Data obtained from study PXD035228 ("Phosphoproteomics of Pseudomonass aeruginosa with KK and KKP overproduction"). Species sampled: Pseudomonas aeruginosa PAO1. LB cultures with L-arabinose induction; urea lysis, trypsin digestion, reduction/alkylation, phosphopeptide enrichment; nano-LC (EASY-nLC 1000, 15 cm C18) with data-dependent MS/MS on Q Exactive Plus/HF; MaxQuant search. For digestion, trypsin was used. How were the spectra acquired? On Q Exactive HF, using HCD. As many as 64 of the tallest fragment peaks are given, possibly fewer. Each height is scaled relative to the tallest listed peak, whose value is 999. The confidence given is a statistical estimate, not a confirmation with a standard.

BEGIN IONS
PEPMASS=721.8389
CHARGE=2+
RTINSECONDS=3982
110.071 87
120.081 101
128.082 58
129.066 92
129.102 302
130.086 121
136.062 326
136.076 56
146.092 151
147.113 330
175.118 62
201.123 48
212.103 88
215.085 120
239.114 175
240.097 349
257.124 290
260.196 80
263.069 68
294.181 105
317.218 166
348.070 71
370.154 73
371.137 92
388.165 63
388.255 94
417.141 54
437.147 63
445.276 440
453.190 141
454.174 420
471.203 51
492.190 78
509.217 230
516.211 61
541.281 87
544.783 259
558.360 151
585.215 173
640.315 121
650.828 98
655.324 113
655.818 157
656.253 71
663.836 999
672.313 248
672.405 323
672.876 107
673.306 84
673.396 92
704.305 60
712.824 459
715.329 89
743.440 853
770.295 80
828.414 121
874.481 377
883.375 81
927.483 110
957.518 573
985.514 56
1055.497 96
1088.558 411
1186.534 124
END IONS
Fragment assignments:
* 147.113 = y1 +K
* 260.196 = y2 +L
* 317.218 = y3 +G
* 388.255 = y4 +A
* 445.276 = y5 +G
* 558.360 = y6 +I
* 672.405 = y7 +N
* 743.440 = y8 +A
* 874.481 = y9 +M
* 1055.497 = y10 +T[Phospho]
* 1186.534 = y11 +M
* 257.124 = b2 +QQ
* 388.165 = b3 +M
* 129.102 = y1-H2O
* 130.086 = y1-NH3
* 957.518 = y10-H3PO4
* 1088.558 = y11-H3PO4
* 544.783 = y11-H3PO4(2+)
* 239.114 = b2-H2O
* 240.097 = b2-NH3
* 370.154 = b3-H2O
* 371.137 = b3-NH3
* 471.203 = b4-H3PO4
* 712.824 = parent-H2O(2+)
* 129.066 = int(GA)
Match: QQMT[Phospho]MANIGAGLK (0.90)
Molecular formula: C56H100N17O21PS2 | Calculated mass: 1441.6459 Da | Share of listed intensity explained: 54% | Protein: Outer membrane porin F (oprF, P13794) | Position in protein: 132-144 | Organism: Pseudomonas aeruginosa